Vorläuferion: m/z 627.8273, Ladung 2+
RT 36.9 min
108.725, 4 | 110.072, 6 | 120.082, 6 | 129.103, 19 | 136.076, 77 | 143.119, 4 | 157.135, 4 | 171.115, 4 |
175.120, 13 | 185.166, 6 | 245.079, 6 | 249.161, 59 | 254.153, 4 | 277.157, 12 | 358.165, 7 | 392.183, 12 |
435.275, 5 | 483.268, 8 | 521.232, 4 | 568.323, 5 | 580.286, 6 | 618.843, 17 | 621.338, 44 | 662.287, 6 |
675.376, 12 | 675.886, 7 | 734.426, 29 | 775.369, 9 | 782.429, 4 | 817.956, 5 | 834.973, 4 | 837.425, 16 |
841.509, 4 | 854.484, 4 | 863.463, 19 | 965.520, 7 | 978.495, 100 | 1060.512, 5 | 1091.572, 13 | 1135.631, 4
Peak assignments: [(120.082, "Imm-F"), (136.076, "Imm-Y"), (143.119, "internal LG-CO"), (171.115, "internal LG"), (175.120, "y1+"), (245.079, "internal DE"), (249.161, "a2+"), (277.157, "b2+"), (358.165, "internal LDE"), (392.183, "b3+"), (435.275, "y3+"), (521.232, "b4+"), (621.338, "y5+"), (734.426, "y6+"), (863.463, "y7+"), (978.495, "y8+"), (1091.572, "y9+")]
Possible identities:
  YLDELGEFLR | 0.99
Molecular formula: C58H87N13O18 | Theoretical neutral mass: 1253.6292 Da | Mass error: +8.6 ppm | Share of listed intensity explained: 71% | Bond coverage: 7 of 9 | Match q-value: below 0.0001 | Organism: Acididesulfobacillus acetoxydans | Order not fixed by the main ion series: G6-E7, F8-L9
Probable co-eluting peptide: M[+15.9949]QEKEIVADVLTGLKGSLGNYAR (4+, m/z 627.84): y5+ 580.286, b5+ 662.287, b6+ 775.369, y8+ 837.425, y9+ 965.520, y11+ 1135.631

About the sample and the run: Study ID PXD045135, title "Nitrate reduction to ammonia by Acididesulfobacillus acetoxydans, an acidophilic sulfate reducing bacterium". The sample is from Acididesulfobacillus acetoxydans. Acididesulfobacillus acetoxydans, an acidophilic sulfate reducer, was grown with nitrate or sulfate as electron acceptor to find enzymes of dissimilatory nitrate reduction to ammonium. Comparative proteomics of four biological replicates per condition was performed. The sample: strain: DSM 29876; material: cells; medium: anoxic basal medium with glycerol and yeast extract; time: mid-exponential phase; treatment: nitrate as electron acceptor (20 mM nitrate). The protease here was trypsin. The measurements used Orbitrap Exploris 480 as the mass spectrometer and HCD for fragmentation.